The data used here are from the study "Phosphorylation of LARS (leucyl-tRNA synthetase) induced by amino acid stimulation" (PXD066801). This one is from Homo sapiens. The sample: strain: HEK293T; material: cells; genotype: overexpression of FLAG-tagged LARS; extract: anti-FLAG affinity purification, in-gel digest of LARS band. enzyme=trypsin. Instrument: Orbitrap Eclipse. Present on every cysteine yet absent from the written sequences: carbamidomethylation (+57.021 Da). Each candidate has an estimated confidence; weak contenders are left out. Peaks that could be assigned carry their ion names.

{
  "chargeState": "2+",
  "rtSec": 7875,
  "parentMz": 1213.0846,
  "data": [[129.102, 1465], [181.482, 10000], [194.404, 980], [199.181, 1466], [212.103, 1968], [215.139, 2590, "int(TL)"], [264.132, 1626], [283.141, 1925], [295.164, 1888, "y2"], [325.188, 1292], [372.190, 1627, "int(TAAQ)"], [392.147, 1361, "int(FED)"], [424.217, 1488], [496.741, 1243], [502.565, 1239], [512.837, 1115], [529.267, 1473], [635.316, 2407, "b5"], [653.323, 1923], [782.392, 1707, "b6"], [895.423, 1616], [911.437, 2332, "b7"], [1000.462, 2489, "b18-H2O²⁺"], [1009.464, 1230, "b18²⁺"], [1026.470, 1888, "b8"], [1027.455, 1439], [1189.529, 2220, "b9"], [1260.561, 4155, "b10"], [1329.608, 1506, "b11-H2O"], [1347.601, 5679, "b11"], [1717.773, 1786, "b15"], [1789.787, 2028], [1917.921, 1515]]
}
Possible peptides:
* MKFDIFEDYASPTTAAQTLLY (confidence 0.99)
Chemical formula: C112H165N23O35S
Theoretical neutral mass: 2424.1559 Da
Matched intensity: 49%
Bond coverage: 10 of 20
Taxon: Homo sapiens
Precursor neutral mass: 2424.155 Da
Specificity: one end was not made by the enzyme